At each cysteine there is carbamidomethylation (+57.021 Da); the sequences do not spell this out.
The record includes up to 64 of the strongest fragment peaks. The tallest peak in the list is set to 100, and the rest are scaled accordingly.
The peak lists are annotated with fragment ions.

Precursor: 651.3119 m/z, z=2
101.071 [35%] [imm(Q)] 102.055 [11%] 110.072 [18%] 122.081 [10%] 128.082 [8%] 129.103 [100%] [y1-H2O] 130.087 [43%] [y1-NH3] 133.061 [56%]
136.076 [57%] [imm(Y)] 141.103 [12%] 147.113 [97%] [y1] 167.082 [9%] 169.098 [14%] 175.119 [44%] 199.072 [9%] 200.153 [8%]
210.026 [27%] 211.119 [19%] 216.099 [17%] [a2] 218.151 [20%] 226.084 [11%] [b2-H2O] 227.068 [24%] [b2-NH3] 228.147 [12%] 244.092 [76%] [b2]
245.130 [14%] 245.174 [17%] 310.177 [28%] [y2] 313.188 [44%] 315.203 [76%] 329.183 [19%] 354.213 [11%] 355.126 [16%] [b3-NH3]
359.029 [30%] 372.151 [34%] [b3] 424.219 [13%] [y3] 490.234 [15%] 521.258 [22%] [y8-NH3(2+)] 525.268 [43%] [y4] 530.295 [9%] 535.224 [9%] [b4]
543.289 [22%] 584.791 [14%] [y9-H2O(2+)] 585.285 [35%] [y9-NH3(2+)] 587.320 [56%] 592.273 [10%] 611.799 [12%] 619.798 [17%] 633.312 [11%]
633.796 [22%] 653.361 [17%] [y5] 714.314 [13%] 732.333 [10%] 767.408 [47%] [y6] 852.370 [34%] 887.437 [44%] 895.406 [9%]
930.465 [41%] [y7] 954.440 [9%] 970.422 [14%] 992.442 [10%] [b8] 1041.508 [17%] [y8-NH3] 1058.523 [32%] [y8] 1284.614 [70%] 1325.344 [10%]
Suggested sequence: DQQYNKTNYK
Est. probability: 0.99
Mods: none | Theoretical neutral mass: 1300.6048 Da | Precursor error: +3.4 ppm | Intensity explained: 49% | Cleavages seen: 8 of 9 | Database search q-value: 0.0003 | From protein: ATP-dependent RNA helicase DBP2 (DBP2, P24783) | Residues: 7-16 | Organism: Saccharomyces cerevisiae | Order taken from the database: D1-Q2

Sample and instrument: The study covers Chlamydomonas reinhardtii and Saccharomyces cerevisiae. The sample: material: cell lysate; medium: full medium with 2% glucose; extract: GFP-Trap co-immunoprecipitation, on-bead tryptic digest. Enzyme used for proteolysis: trypsin. What were the spectra measured on? Q Exactive HF. Fragments with a clear isotope pattern were recalculated as singly charged ions.